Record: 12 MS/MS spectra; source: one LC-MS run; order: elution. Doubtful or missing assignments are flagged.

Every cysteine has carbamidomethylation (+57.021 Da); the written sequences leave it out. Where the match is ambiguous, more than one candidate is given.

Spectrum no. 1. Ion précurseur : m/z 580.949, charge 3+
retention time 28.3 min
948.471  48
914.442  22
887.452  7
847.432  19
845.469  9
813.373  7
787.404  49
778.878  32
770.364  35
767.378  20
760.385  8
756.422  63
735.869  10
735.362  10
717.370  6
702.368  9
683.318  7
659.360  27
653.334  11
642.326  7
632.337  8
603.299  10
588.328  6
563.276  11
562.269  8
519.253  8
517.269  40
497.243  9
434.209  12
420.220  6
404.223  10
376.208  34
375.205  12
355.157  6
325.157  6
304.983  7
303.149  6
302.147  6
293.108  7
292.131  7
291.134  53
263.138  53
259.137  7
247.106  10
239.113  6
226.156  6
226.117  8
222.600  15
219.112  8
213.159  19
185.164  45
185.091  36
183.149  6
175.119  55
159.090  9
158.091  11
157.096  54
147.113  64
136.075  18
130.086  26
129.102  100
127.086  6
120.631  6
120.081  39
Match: SPSWQRPN[Deamidated]QAAPSTGR
How sure: fairly high
Ions assigned:
948.471  48 [?]
914.442  22 [?]
887.452  7 [?]
847.432  19 [?]
845.469  9 [?]
813.373  7 [?]
787.404  49 [y8+]
778.878  32 [y14++]
770.364  35 [y8-NH3+]
767.378  20 [?]
760.385  8 [?]
756.422  63 [?]
735.869  10 [y13++ isotope]
735.362  10 [y13++]
717.370  6 [?]
702.368  9 [?]
683.318  7 [?]
659.360  27 [?]
653.334  11 [?]
642.326  7 [y12++]
632.337  8 [?]
603.299  10 [?]
588.328  6 [?]
563.276  11 [?]
562.269  8 [?]
519.253  8 [?]
517.269  40 [y5+]
497.243  9 [QRPN[Deamidated] internal]
434.209  12 [?]
420.220  6 [y4+]
404.223  10 [?]
376.208  34 [?]
375.205  12 [?]
355.157  6 [?]
325.157  6 [?]
304.983  7 [?]
303.149  6 [?]
302.147  6 [?]
293.108  7 [?]
292.131  7 [?]
291.134  53 [?]
263.138  53 [?]
259.137  7 [y5++]
247.106  10 [?]
239.113  6 [?]
226.156  6 [?]
226.117  8 [?]
222.600  15 [?]
219.112  8 [?]
213.159  19 [?]
185.164  45 [?]
185.091  36 [b2+]
183.149  6 [?]
175.119  55 [y1+]
159.090  9 [W immonium]
158.091  11 [y1-NH3+]
157.096  54 [a2+]
147.113  64 [?]
136.075  18 [?]
130.086  26 [?]
129.102  100 [?]
127.086  6 [?]
120.631  6 [?]
120.081  39 [?]

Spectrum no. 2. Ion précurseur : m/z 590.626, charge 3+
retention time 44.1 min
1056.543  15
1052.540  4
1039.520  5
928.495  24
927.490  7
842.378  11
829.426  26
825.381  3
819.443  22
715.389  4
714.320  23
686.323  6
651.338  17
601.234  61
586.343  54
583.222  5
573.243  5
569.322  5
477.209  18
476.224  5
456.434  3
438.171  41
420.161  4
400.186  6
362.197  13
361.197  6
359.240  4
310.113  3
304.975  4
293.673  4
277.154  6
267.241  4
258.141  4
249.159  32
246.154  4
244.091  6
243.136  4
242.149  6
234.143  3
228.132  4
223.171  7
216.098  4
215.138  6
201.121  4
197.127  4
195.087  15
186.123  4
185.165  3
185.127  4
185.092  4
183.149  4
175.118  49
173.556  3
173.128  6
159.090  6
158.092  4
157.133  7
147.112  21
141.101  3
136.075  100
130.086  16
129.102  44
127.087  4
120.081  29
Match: HGN[Deamidated]QYIQVNEPWKR
How sure: high
Ions assigned:
1056.543  15 [?]
1052.540  4 [?]
1039.520  5 [y8-NH3+]
928.495  24 [y7+]
927.490  7 [?]
842.378  11 [b7+]
829.426  26 [y6+]
825.381  3 [?]
819.443  22 [?]
715.389  4 [y5+]
714.320  23 [b6+]
686.323  6 [a6+]
651.338  17 [?]
601.234  61 [b5+]
586.343  54 [y4+]
583.222  5 [b5-H2O+]
573.243  5 [a5+]
569.322  5 [y4-NH3+]
477.209  18 [?]
476.224  5 [?]
456.434  3 [?]
438.171  41 [b4+]
420.161  4 [b4-H2O+]
400.186  6 [?]
362.197  13 [?]
361.197  6 [?]
359.240  4 [?]
310.113  3 [b3+]
304.975  4 [?]
293.673  4 [y4++]
277.154  6 [YI internal]
267.241  4 [?]
258.141  4 [?]
249.159  32 [YI-CO internal]
246.154  4 [?]
244.091  6 [N[Deamidated]Q internal]
243.136  4 [?]
242.149  6 [IQ internal]
234.143  3 [?]
228.132  4 [QV internal]
223.171  7 [?]
216.098  4 [N[Deamidated]Q-CO internal]
215.138  6 [?]
201.121  4 [?]
197.127  4 [?]
195.087  15 [b2+]
186.123  4 [?]
185.165  3 [?]
185.127  4 [?]
185.092  4 [?]
183.149  4 [?]
175.118  49 [y1+]
173.556  3 [?]
173.128  6 [?]
159.090  6 [W immonium]
158.092  4 [y1-NH3+]
157.133  7 [?]
147.112  21 [?]
141.101  3 [?]
136.075  100 [Y immonium]
130.086  16 [?]
129.102  44 [?]
127.087  4 [?]
120.081  29 [?]

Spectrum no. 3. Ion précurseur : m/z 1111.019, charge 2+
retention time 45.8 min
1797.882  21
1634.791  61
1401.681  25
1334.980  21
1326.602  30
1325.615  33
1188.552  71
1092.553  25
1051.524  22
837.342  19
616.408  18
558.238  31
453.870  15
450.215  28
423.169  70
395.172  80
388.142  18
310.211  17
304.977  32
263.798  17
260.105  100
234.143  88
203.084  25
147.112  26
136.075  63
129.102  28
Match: MAGYYPLVHHTLGSQDTDSK via the M+1 peak
How sure: high
Ions assigned:
1797.882  21 [y16+]
1634.791  61 [y15+]
1401.681  25 [?]
1334.980  21 [?]
1326.602  30 [?]
1325.615  33 [y12+]
1188.552  71 [y11+]
1092.553  25 [?]
1051.524  22 [?]
837.342  19 [y8+]
616.408  18 [?]
558.238  31 [?]
453.870  15 [?]
450.215  28 [y4+]
423.169  70 [b4+]
395.172  80 [a4+]
388.142  18 [GSQD internal]
310.211  17 [PLV internal]
304.977  32 [?]
263.798  17 [?]
260.105  100 [b3+]
234.143  88 [y2+]
203.084  25 [b2+]
147.112  26 [y1+]
136.075  63 [Y immonium]
129.102  28 [y1-H2O+]

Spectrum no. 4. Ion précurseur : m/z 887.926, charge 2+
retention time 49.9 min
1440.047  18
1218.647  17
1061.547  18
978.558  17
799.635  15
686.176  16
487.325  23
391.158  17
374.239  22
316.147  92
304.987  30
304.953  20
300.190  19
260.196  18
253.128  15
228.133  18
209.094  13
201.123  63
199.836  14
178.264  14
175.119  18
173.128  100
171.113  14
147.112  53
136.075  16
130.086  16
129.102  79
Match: TVDMSDM[Oxidation]GPSHIINIK via the M+1 peak
How sure: medium
Not ruled out: TVDM[Oxidation]SDMGPSHIINIK via the M+1 peak, very low
The peaks do not settle the modification site.
Ions assigned for the first candidate:
1440.047  18 [?]
1218.647  17 [?]
1061.547  18 [?]
978.558  17 [?]
799.635  15 [?]
686.176  16 [?]
487.325  23 [y4+]
391.158  17 [?]
374.239  22 [y3+]
316.147  92 [b3+]
304.987  30 [?]
304.953  20 [?]
300.190  19 [?]
260.196  18 [y2+]
253.128  15 [?]
228.133  18 [IN internal]
209.094  13 [?]
201.123  63 [b2+]
199.836  14 [?]
178.264  14 [?]
175.119  18 [?]
173.128  100 [a2+]
171.113  14 [?]
147.112  53 [y1+]
136.075  16 [?]
130.086  16 [y1-NH3+]
129.102  79 [y1-H2O+]

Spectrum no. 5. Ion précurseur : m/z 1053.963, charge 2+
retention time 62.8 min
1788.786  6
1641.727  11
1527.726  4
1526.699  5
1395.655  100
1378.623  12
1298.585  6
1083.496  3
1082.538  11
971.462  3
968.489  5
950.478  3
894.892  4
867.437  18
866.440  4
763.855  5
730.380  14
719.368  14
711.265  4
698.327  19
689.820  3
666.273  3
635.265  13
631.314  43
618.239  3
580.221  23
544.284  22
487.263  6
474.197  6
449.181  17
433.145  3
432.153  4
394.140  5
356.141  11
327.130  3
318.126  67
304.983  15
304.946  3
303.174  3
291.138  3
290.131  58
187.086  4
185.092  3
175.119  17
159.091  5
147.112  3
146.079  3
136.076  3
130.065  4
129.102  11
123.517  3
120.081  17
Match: MWFDMPSENTHVSGPSQR via the M+1 peak
How sure: high
Ions assigned:
1788.786  6 [y16+]
1641.727  11 [y15+]
1527.726  4 [?]
1526.699  5 [y14+]
1395.655  100 [y13+]
1378.623  12 [y13-NH3+]
1298.585  6 [y12+]
1083.496  3 [?]
1082.538  11 [y10+]
971.462  3 [?]
968.489  5 [y9+]
950.478  3 [y9-H2O+]
894.892  4 [y16++]
867.437  18 [y8+]
866.440  4 [?]
763.855  5 [y14++]
730.380  14 [y7+]
719.368  14 [?]
711.265  4 [b5+]
698.327  19 [y13++]
689.820  3 [y13-NH3++]
666.273  3 [?]
635.265  13 [?]
631.314  43 [y6+]
618.239  3 [?]
580.221  23 [b4+]
544.284  22 [y5+]
487.263  6 [y4+]
474.197  6 [?]
449.181  17 [WFD internal]
433.145  3 [?]
432.153  4 [?]
394.140  5 [FDM internal]
356.141  11 [?]
327.130  3 [?]
318.126  67 [b2+]
304.983  15 [?]
304.946  3 [?]
303.174  3 [y2+]
291.138  3 [?]
290.131  58 [a2+]
187.086  4 [?]
185.092  3 [PS internal]
175.119  17 [y1+]
159.091  5 [W immonium]
147.112  3 [?]
146.079  3 [?]
136.076  3 [?]
130.065  4 [?]
129.102  11 [?]
123.517  3 [?]
120.081  17 [F immonium]

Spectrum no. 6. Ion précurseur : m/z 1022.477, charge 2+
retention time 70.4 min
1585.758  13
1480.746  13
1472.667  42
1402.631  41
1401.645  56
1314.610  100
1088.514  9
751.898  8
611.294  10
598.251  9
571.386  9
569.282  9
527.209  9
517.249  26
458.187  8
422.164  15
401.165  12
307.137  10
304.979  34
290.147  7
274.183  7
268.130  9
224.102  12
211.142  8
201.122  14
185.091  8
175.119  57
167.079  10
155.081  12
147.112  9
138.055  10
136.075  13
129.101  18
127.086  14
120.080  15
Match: GPSTDLASPEYSNLSYWR via the M+1 peak
How sure: fairly high
Ions assigned:
1585.758  13 [y13+]
1480.746  13 [?]
1472.667  42 [y12+]
1402.631  41 [?]
1401.645  56 [y11+]
1314.610  100 [y10+]
1088.514  9 [y8+]
751.898  8 [?]
611.294  10 [y4+]
598.251  9 [?]
571.386  9 [?]
569.282  9 [?]
527.209  9 [?]
517.249  26 [?]
458.187  8 [b5+]
422.164  15 [?]
401.165  12 [PSTD internal]
307.137  10 [?]
304.979  34 [?]
290.147  7 [?]
274.183  7 [?]
268.130  9 [?]
224.102  12 [b3-H2O+]
211.142  8 [?]
201.122  14 [LS internal]
185.091  8 [PS internal]
175.119  57 [y1+]
167.079  10 [PS-H2O internal]
155.081  12 [b2+]
147.112  9 [?]
138.055  10 [?]
136.075  13 [Y immonium]
129.101  18 [?]
127.086  14 [a2+]
120.080  15 [?]

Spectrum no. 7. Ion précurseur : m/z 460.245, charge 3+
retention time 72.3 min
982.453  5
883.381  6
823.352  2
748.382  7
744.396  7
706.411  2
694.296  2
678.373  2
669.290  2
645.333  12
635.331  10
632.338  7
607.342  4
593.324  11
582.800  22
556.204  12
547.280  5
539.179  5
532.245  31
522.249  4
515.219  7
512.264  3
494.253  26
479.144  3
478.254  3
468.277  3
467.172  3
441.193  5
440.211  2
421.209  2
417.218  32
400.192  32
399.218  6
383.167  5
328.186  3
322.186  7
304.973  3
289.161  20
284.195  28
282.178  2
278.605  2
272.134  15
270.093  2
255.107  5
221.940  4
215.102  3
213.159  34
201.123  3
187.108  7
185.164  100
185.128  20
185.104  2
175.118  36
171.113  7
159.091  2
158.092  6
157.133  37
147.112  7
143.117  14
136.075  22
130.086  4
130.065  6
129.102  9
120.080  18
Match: LVAIVDVIDQNR + an aluminium ion in place of three protons (+23.958 Da) (site open)
How sure: fairly high
Ions assigned:
982.453  5 [y8+]
883.381  6 [y7+]
823.352  2 [?]
748.382  7 [?]
744.396  7 [y6+]
706.411  2 [?]
694.296  2 [?]
678.373  2 [?]
669.290  2 [?]
645.333  12 [y5+]
635.331  10 [b6+]
632.338  7 [?]
607.342  4 [?]
593.324  11 [?]
582.800  22 [?]
556.204  12 [?]
547.280  5 [?]
539.179  5 [?]
532.245  31 [y4+]
522.249  4 [?]
515.219  7 [y4-NH3+]
512.264  3 [?]
494.253  26 [?]
479.144  3 [?]
478.254  3 [?]
468.277  3 [?]
467.172  3 [D[Cation:Al]VID internal]
441.193  5 [?]
440.211  2 [?]
421.209  2 [?]
417.218  32 [y3+]
400.192  32 [y3-NH3+]
399.218  6 [?]
383.167  5 [?]
328.186  3 [VID internal]
322.186  7 [?]
304.973  3 [?]
289.161  20 [y2+]
284.195  28 [b3+]
282.178  2 [?]
278.605  2 [?]
272.134  15 [y2-NH3+]
270.093  2 [?]
255.107  5 [?]
221.940  4 [?]
215.102  3 [?]
213.159  34 [b2+]
201.123  3 [?]
187.108  7 [?]
185.164  100 [a2+]
185.128  20 [AI internal]
185.104  2 [?]
175.118  36 [y1+]
171.113  7 [VA internal]
159.091  2 [?]
158.092  6 [y1-NH3+]
157.133  37 [AI-CO internal]
147.112  7 [?]
143.117  14 [VA-CO internal]
136.075  22 [?]
130.086  4 [?]
130.065  6 [?]
129.102  9 [?]
120.080  18 [?]

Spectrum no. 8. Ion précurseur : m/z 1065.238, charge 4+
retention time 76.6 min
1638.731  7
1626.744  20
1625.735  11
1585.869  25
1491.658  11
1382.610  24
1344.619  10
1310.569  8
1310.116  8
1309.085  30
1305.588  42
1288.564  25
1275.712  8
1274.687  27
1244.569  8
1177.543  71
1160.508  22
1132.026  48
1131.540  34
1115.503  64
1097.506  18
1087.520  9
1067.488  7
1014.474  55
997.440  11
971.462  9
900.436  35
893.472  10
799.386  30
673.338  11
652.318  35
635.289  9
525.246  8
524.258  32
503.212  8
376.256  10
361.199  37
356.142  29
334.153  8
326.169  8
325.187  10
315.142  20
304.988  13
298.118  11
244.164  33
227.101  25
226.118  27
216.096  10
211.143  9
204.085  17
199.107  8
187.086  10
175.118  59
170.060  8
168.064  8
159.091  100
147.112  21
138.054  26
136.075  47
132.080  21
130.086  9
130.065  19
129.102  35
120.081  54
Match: AAGGGDRVESAGSPQVADGVHSQQPEEFWQYNTFQYWR via the M+3 peak
How sure: fairly high
Ions assigned:
1638.731  7 [y11+]
1626.744  20 [b18+ isotope]
1625.735  11 [b18+]
1585.869  25 [?]
1491.658  11 [y10+]
1382.610  24 [b28++]
1344.619  10 [?]
1310.569  8 [?]
1310.116  8 [?]
1309.085  30 [b27++]
1305.588  42 [y9+]
1288.564  25 [y9-NH3+]
1275.712  8 [?]
1274.687  27 [?]
1244.569  8 [b26++]
1177.543  71 [y8+]
1160.508  22 [y8-NH3+]
1132.026  48 [?]
1131.540  34 [b24++]
1115.503  64 [b13+]
1097.506  18 [b13-H2O+]
1087.520  9 [?]
1067.488  7 [b23++]
1014.474  55 [y7+]
997.440  11 [y14++]
971.462  9 [b11+]
900.436  35 [y6+]
893.472  10 [?]
799.386  30 [y5+]
673.338  11 [?]
652.318  35 [y4+]
635.289  9 [y4-NH3+]
525.246  8 [?]
524.258  32 [y3+]
503.212  8 [PEEF internal]
376.256  10 [?]
361.199  37 [y2+]
356.142  29 [PEE internal]
334.153  8 [FW internal]
326.169  8 [?]
325.187  10 [PQV internal]
315.142  20 [WQ internal]
304.988  13 [?]
298.118  11 [?]
244.164  33 [?]
227.101  25 [PE internal]
226.118  27 [PQ internal]
216.096  10 [SQ internal]
211.143  9 [?]
204.085  17 [?]
199.107  8 [PE-CO internal]
187.086  10 [?]
175.118  59 [y1+]
170.060  8 [?]
168.064  8 [?]
159.091  100 [W immonium]
147.112  21 [?]
138.054  26 [?]
136.075  47 [Y immonium]
132.080  21 [?]
130.086  9 [?]
130.065  19 [?]
129.102  35 [?]
120.081  54 [F immonium]

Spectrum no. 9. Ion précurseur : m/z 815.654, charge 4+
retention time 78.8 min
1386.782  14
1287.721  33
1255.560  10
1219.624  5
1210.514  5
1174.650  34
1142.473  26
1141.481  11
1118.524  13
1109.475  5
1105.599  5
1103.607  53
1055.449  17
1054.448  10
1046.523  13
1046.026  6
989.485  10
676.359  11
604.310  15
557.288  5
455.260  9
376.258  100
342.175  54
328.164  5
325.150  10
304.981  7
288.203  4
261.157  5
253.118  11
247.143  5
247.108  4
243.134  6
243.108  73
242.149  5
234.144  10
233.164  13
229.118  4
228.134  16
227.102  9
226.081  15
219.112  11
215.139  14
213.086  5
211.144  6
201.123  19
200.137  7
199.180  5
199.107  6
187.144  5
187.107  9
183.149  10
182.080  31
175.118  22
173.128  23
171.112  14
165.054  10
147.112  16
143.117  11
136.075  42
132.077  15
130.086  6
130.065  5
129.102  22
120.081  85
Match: SLSKEDLDTEILNLTLNTDLCHQPCISK via the M+2 peak
How sure: low
Ions assigned:
1386.782  14 [?]
1287.721  33 [?]
1255.560  10 [?]
1219.624  5 [?]
1210.514  5 [?]
1174.650  34 [?]
1142.473  26 [?]
1141.481  11 [?]
1118.524  13 [b10+]
1109.475  5 [?]
1105.599  5 [?]
1103.607  53 [?]
1055.449  17 [?]
1054.448  10 [?]
1046.523  13 [?]
1046.026  6 [?]
989.485  10 [b9+]
676.359  11 [?]
604.310  15 [y5+]
557.288  5 [?]
455.260  9 [?]
376.258  100 [?]
342.175  54 [?]
328.164  5 [?]
325.150  10 [?]
304.981  7 [?]
288.203  4 [?]
261.157  5 [?]
253.118  11 [?]
247.143  5 [?]
247.108  4 [?]
243.134  6 [?]
243.108  73 [?]
242.149  5 [?]
234.144  10 [y2+]
233.164  13 [?]
229.118  4 [?]
228.134  16 [?]
227.102  9 [?]
226.081  15 [?]
219.112  11 [?]
215.139  14 [?]
213.086  5 [?]
211.144  6 [?]
201.123  19 [b2+]
200.137  7 [?]
199.180  5 [?]
199.107  6 [?]
187.144  5 [?]
187.107  9 [?]
183.149  10 [?]
182.080  31 [?]
175.118  22 [?]
173.128  23 [a2+]
171.112  14 [?]
165.054  10 [?]
147.112  16 [y1+]
143.117  11 [?]
136.075  42 [?]
132.077  15 [?]
130.086  6 [y1-NH3+]
130.065  5 [?]
129.102  22 [y1-H2O+]
120.081  85 [?]

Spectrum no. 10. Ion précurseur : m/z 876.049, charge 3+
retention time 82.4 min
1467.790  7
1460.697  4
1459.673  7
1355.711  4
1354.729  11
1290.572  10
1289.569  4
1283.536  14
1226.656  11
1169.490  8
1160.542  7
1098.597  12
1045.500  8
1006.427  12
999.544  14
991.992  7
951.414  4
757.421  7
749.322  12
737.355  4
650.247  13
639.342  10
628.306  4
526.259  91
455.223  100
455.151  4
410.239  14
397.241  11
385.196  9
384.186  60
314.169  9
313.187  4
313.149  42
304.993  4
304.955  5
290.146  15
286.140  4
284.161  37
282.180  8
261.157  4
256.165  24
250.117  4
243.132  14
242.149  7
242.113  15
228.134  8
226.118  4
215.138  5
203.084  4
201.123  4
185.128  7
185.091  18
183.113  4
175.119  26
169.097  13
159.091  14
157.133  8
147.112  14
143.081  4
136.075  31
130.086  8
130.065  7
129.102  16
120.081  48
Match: WAASSFETAMFINYEQVNMDDR via the M+1 peak
How sure: fairly high
Ions assigned:
1467.790  7 [?]
1460.697  4 [?]
1459.673  7 [?]
1355.711  4 [?]
1354.729  11 [?]
1290.572  10 [?]
1289.569  4 [?]
1283.536  14 [y10+]
1226.656  11 [?]
1169.490  8 [y9+]
1160.542  7 [?]
1098.597  12 [?]
1045.500  8 [?]
1006.427  12 [y8+]
999.544  14 [?]
991.992  7 [?]
951.414  4 [b9+]
757.421  7 [?]
749.322  12 [y6+]
737.355  4 [?]
650.247  13 [y5+]
639.342  10 [?]
628.306  4 [?]
526.259  91 [?]
455.223  100 [?]
455.151  4 [?]
410.239  14 [?]
397.241  11 [?]
385.196  9 [?]
384.186  60 [?]
314.169  9 [?]
313.187  4 [?]
313.149  42 [?]
304.993  4 [?]
304.955  5 [?]
290.146  15 [y2+]
286.140  4 [?]
284.161  37 [?]
282.180  8 [?]
261.157  4 [?]
256.165  24 [?]
250.117  4 [?]
243.132  14 [?]
242.149  7 [?]
242.113  15 [?]
228.134  8 [?]
226.118  4 [?]
215.138  5 [?]
203.084  4 [?]
201.123  4 [?]
185.128  7 [?]
185.091  18 [?]
183.113  4 [?]
175.119  26 [y1+]
169.097  13 [?]
159.091  14 [W immonium]
157.133  8 [?]
147.112  14 [?]
143.081  4 [?]
136.075  31 [Y immonium]
130.086  8 [?]
130.065  7 [?]
129.102  16 [?]
120.081  48 [F immonium]

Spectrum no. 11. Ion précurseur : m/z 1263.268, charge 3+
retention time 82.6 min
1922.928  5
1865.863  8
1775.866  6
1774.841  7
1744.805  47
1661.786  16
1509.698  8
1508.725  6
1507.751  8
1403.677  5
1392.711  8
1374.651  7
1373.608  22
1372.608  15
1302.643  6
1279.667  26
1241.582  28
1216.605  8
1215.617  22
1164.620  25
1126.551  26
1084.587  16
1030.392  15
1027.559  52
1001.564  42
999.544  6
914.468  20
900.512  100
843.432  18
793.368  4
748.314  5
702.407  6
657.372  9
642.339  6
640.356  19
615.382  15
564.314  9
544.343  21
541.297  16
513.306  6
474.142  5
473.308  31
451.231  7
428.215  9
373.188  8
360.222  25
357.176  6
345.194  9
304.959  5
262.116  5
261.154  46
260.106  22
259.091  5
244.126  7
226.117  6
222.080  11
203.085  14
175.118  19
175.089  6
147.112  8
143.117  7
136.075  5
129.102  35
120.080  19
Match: KLGLNMGEAIGMSTEELFNDEDLDYTPTSAALVNK via the M+1 peak
How sure: high
Ions assigned:
1922.928  5 [?]
1865.863  8 [y17+]
1775.866  6 [?]
1774.841  7 [b17+]
1744.805  47 [y32++]
1661.786  16 [b16+]
1509.698  8 [?]
1508.725  6 [?]
1507.751  8 [y14+]
1403.677  5 [b14+]
1392.711  8 [y13+]
1374.651  7 [?]
1373.608  22 [?]
1372.608  15 [?]
1302.643  6 [b13+]
1279.667  26 [y12+]
1241.582  28 [?]
1216.605  8 [?]
1215.617  22 [b12+]
1164.620  25 [y11+]
1126.551  26 [?]
1084.587  16 [b11+]
1030.392  15 [?]
1027.559  52 [b10+]
1001.564  42 [y10+]
999.544  6 [?]
914.468  20 [b9+]
900.512  100 [y9+]
843.432  18 [b8+]
793.368  4 [?]
748.314  5 [?]
702.407  6 [y7+]
657.372  9 [b6+]
642.339  6 [?]
640.356  19 [b6-NH3+]
615.382  15 [y6+]
564.314  9 [?]
544.343  21 [y5+]
541.297  16 [PTSAAL internal]
513.306  6 [?]
474.142  5 [NDED internal]
473.308  31 [y4+]
451.231  7 [?]
428.215  9 [PTSAA internal]
373.188  8 [AIGM internal]
360.222  25 [y3+]
357.176  6 [PTSA internal]
345.194  9 [?]
304.959  5 [?]
262.116  5 [FN internal]
261.154  46 [y2+]
260.106  22 [?]
259.091  5 [EE internal]
244.126  7 [y2-NH3+]
226.117  6 [?]
222.080  11 [?]
203.085  14 [?]
175.118  19 [?]
175.089  6 [?]
147.112  8 [y1+]
143.117  7 [?]
136.075  5 [Y immonium]
129.102  35 [y1-H2O+]
120.080  19 [F immonium]

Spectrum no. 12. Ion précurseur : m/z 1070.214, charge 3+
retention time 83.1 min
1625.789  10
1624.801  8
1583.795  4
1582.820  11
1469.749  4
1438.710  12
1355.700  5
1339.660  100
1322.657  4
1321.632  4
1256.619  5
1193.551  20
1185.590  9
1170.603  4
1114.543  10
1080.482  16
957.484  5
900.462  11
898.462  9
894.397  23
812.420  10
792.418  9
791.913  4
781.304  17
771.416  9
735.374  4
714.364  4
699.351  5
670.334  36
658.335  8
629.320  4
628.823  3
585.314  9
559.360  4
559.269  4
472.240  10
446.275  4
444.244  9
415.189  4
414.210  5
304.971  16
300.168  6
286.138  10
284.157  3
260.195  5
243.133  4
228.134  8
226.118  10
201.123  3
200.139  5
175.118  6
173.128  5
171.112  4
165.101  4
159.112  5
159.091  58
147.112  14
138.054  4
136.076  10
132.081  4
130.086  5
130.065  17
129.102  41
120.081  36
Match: SVKEDVLEGLDAVNLWVPQSESHDIWIK via the M+2 peak
How sure: high
Ions assigned:
1625.789  10 [?]
1624.801  8 [y13+]
1583.795  4 [?]
1582.820  11 [b15+]
1469.749  4 [b14+]
1438.710  12 [y12+]
1355.700  5 [b13+]
1339.660  100 [y11+]
1322.657  4 [?]
1321.632  4 [y11-H2O+]
1256.619  5 [b12+]
1193.551  20 [?]
1185.590  9 [b11+]
1170.603  4 [?]
1114.543  10 [y9+]
1080.482  16 [?]
957.484  5 [b9+]
900.462  11 [b8+]
898.462  9 [y7+]
894.397  23 [?]
812.420  10 [?]
792.418  9 [b15++ isotope]
791.913  4 [b15++]
781.304  17 [?]
771.416  9 [b7+]
735.374  4 [b14++]
714.364  4 [?]
699.351  5 [?]
670.334  36 [y11++]
658.335  8 [b6+]
629.320  4 [b12++ isotope]
628.823  3 [b12++]
585.314  9 [?]
559.360  4 [y4+]
559.269  4 [b5+]
472.240  10 [VKED internal]
446.275  4 [y3+]
444.244  9 [b4+]
415.189  4 [?]
414.210  5 [NLW internal]
304.971  16 [?]
300.168  6 [LW internal]
286.138  10 [GLD internal]
284.157  3 [?]
260.195  5 [y2+]
243.133  4 [LE internal]
228.134  8 [NL internal]
226.118  10 [PQ internal]
201.123  3 [?]
200.139  5 [NL-CO internal]
175.118  6 [?]
173.128  5 [?]
171.112  4 [GL internal]
165.101  4 [?]
159.112  5 [a2+]
159.091  58 [W immonium]
147.112  14 [y1+]
138.054  4 [?]
136.076  10 [?]
132.081  4 [?]
130.086  5 [y1-NH3+]
130.065  17 [?]
129.102  41 [y1-H2O+]
120.081  36 [?]

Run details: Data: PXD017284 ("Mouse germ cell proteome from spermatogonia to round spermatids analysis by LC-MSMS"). Species: Mus musculus. Sample conditions: material: male germ cells; fraction: fraction 3. Protease used: trypsin. Instrument used: Q Exactive HF. Fragmentation used: HCD.